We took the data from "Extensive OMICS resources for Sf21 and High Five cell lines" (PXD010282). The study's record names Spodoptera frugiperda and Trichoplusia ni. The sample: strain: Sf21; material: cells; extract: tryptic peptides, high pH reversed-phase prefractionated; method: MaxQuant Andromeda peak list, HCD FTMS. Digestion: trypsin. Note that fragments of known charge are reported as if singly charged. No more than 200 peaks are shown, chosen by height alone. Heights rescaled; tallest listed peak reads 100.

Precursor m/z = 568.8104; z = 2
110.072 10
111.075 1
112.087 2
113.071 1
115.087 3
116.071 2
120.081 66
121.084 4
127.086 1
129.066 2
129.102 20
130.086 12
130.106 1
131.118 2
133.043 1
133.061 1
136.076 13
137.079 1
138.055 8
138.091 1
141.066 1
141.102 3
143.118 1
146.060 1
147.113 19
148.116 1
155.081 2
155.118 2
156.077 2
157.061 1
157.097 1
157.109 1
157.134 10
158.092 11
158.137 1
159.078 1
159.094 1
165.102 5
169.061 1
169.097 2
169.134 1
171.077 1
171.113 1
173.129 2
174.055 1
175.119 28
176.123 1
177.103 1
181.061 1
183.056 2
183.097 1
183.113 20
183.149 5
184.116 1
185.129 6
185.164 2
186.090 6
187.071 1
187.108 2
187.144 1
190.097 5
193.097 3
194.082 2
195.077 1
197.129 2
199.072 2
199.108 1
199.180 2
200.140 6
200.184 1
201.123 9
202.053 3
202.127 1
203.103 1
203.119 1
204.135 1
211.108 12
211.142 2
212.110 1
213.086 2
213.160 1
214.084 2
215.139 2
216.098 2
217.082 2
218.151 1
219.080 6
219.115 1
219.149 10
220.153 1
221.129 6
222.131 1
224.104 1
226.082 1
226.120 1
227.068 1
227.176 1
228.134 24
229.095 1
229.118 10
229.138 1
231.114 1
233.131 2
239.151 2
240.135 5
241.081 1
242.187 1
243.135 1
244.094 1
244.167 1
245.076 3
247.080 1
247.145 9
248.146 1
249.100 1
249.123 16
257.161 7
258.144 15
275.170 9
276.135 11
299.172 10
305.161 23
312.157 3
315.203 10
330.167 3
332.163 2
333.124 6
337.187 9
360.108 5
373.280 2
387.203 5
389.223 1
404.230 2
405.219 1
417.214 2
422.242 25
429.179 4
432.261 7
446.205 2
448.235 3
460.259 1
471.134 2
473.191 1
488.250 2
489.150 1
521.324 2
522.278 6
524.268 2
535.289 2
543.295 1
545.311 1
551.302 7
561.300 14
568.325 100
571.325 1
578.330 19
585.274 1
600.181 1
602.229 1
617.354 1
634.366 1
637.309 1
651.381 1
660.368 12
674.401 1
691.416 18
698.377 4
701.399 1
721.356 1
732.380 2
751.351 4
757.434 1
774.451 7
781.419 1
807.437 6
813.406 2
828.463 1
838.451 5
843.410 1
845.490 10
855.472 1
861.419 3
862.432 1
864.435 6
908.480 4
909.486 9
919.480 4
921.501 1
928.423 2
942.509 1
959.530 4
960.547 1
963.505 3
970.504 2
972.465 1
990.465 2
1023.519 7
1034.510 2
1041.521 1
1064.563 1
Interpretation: LNAM(ox)LGVFQK (99%)
Modifications: oxidation on M4
Elemental formula: C51H85N13O14S
Theoretical neutral mass: 1135.6060 Da
Error: +0.2 ppm
Neutral mass: 1135.606 Da
Stretches of unproven order: L1-N2, G6-V7
Identified fragments: F immonium 120.081, F immonium M+1 121.084, y1-H2O 129.102, y1-NH3 130.086, y1-H2O M+1 130.106, y1 147.113, y1 M+1 148.116, a2 200.140, b2-NH3 211.108, b2-NH3 M+1 212.110, b2 228.134, b2 M+1 229.138, y2-H2O 257.161, y2-NH3 258.144, y2 275.170, b3 299.172, AM(ox)L internal 332.163, NAM(ox) internal 333.124, y3-H2O 404.230, M(ox)LGV internal 417.214, y3 422.242, b4-NH3 429.179, b4 446.205, y5-NH3 561.300, y5 578.330, b7-CH4SO 651.381, y6 691.416, y7-CH4SO 774.451, y7 838.451, y8-CH4SO 845.490, y8 909.486, y9-CH4SO 959.530